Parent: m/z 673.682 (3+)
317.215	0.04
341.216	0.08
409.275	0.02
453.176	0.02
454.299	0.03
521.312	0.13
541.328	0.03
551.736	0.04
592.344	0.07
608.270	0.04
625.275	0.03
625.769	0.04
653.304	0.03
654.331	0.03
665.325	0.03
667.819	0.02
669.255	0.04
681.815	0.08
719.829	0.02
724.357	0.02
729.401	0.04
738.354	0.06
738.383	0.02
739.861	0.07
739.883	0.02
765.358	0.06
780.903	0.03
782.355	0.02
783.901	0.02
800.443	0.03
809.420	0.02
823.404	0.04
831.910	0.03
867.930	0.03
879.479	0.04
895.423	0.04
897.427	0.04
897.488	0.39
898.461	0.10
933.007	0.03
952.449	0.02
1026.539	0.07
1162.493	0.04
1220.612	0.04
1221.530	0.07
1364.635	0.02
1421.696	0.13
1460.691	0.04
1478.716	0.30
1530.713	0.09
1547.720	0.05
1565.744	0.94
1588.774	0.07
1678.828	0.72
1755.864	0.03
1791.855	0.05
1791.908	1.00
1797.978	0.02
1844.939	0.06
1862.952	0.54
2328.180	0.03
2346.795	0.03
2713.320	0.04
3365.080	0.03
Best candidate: [+57.0215]-VALLSGGGSGHEPAHAGFIGK - likely, 75%
Precursor neutral mass: 2018.024 Da
Fragment assignments:
| m/z | ion |
|---|---|
| 317.215 | y3 |
| 341.216 | b3 |
| 454.299 | b4 |
| 521.312 | y5 |
| 541.328 | b5 |
| 592.344 | y6 |
| 654.331 | y13²⁺ |
| 729.401 | y7 |
| 739.861 | y16²⁺ |
| 800.443 | y8 |
| 897.488 | y9 |
| 1026.539 | y10 |
| 1220.612 | y12 |
| 1421.696 | y15 |
| 1460.691 | y16-H2O |
| 1478.716 | y16 |
| 1547.720 | y17-H2O |
| 1565.744 | y17 |
| 1678.828 | y18 |
| 1791.908 | y19 |
| 1844.939 | y20-H2O |
| 1862.952 | y20 |

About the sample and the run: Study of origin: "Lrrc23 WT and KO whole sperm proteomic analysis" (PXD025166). This one is from Mus musculus. Sample details: material: sperm; genotype: wild type; extract: urea lysate, trypsin digest. Cleaved with trypsin. For these measurements the instrument was timsTOF Pro.